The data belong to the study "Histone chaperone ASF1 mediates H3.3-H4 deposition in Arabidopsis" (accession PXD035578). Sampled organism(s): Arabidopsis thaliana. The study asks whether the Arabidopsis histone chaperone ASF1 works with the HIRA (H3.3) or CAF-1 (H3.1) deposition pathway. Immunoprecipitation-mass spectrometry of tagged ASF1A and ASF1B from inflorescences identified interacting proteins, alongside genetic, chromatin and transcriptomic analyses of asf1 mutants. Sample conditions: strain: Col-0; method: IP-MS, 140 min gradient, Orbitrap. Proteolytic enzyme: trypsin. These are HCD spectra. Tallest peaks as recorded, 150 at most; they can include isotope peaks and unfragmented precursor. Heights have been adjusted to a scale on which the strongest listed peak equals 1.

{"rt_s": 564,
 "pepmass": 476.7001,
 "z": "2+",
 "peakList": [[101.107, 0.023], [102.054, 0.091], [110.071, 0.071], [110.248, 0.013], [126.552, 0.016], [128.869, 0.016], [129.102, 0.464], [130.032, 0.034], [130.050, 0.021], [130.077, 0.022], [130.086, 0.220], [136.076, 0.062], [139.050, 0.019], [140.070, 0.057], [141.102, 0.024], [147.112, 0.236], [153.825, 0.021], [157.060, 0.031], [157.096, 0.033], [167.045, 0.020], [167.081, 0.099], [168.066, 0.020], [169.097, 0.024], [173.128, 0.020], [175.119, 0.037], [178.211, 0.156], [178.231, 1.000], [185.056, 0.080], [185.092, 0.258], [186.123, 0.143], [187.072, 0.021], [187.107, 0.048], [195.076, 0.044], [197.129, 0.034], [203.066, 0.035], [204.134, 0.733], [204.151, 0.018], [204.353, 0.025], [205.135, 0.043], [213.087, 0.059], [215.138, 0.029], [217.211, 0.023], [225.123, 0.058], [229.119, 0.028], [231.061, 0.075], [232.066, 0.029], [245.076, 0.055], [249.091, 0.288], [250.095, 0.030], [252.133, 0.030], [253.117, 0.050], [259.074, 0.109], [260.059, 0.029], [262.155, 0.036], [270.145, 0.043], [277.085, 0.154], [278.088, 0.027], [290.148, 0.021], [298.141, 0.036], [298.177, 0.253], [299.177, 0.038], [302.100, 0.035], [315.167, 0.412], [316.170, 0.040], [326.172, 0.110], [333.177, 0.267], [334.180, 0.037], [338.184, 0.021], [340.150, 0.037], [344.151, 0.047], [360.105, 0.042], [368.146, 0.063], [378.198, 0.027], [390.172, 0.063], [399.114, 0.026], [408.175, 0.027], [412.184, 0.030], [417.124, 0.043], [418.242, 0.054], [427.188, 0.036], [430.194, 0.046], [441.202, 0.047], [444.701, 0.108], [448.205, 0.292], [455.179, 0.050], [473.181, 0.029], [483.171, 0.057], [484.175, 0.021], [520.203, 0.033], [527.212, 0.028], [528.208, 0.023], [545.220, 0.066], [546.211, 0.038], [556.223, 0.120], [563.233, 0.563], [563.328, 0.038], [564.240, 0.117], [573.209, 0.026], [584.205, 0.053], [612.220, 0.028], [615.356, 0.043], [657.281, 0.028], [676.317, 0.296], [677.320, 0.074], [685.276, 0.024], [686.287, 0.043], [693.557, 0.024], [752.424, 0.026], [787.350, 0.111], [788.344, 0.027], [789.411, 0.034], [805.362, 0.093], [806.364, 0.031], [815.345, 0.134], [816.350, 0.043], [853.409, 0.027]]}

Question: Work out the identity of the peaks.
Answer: 147.112 = y1 +K | 204.134 = y2 +G | 333.177 = y3 +E | 448.205 = y4 +D | 563.233 = y5 +D | 676.317 = y6 +I | 805.362 = y7 +E | 277.085 = b2 +M(+15.99)E | 390.172 = b3 +I | 129.102 = y1-18 | 130.086 = y1-17 | 186.123 = y2-18 | 187.107 = y2-17 | 315.167 = y3-18 | 430.194 = y4-18 | 545.220 = y5-18 | 546.211 = y5-17 | 787.350 = y7-18 | 213.087 = b2-64 | 259.074 = b2-18 | 326.172 = b3-64 | 441.202 = b4-64 | 556.223 = b5-64 | 249.091 = a2 | 444.701 = p-64^2 | 187.072 = int EG | 203.066 = int DD-28 | 229.119 = int ID | 231.061 = int DD | 245.076 = int DE | 302.100 = int DEG | 360.105 = int DDE | 417.124 = int DDEG | 101.107 = imm(K) | 102.054 = imm(E) | 205.135 = y2+i | 232.066 = int DD+i | 250.095 = a2+i | 278.088 = b2+i | 316.170 = y3-18+i | 334.180 = y3+i | 564.240 = y5+i | 677.320 = y6+i | 806.364 = y7+i

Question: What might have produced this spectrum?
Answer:
#1 M(+15.99)EIDDEGK [99%]

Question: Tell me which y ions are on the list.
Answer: y1, y2, y3, y4, y5, y6 and y7.

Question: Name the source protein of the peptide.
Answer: DEK domain-containing chromatin-associated protein 4 (DEK4, F4K4Y5), residues 55 to 62; it is shared, with other genes numbering 4.

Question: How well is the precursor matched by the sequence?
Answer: Theoretical m/z 476.7000; mass error +0.1 ppm.